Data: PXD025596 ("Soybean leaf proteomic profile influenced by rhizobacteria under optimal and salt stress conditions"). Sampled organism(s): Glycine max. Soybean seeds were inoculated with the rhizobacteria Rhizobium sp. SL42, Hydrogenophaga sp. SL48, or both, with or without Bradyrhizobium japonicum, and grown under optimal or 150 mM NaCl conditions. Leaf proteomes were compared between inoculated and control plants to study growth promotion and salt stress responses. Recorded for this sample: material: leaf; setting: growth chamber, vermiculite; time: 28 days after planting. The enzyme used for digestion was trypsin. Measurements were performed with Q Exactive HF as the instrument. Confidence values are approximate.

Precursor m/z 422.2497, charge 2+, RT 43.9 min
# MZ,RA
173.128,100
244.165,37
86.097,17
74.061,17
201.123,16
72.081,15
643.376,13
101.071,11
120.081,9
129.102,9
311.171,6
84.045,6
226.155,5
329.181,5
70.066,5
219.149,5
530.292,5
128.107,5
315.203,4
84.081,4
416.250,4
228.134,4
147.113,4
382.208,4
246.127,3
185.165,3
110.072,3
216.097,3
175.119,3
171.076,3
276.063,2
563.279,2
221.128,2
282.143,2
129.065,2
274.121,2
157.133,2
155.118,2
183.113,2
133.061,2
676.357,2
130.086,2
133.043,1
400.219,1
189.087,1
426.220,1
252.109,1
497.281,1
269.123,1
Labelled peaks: 70.066 = immonium P | 72.081 = immonium V | 74.061 = a1 | 84.081 = immonium K-NH3 | 86.097 = immonium L/I | 129.102 = y1-H2O | 130.086 = y1-NH3 | 147.113 = y1 | 173.128 = a2 | 183.113 = b2-H2O | 201.123 = b2 | 216.097 = internal-NT | 226.155 = y2-H2O | 228.134 = internal-LN | 244.165 = y2 | 311.171 = internal-LNT-H2O | 315.203 = y3 | 329.181 = internal-LNT | 400.219 = internal-LNTA | 416.250 = y4 | 530.292 = y5 | 643.376 = y6
Likeliest peptide: TVLNTAPK
Est. probability: 99%
Lower-ranked matches: -
Formula: C37H66N10O12
Calculated monoisotopic mass: 842.4862 Da
Precursor error: -1.6 ppm
Backbone bonds with an ion: 6 of 7
From protein: Bifunctional inhibitor/plant lipid transfer protein/seed storage helical domain-containing protein (LOC100815286, I1MDV5)
Protein's organism: Glycine max
Precursor neutral mass: 842.485 Da
Residues whose order the peaks leave open: T1-V2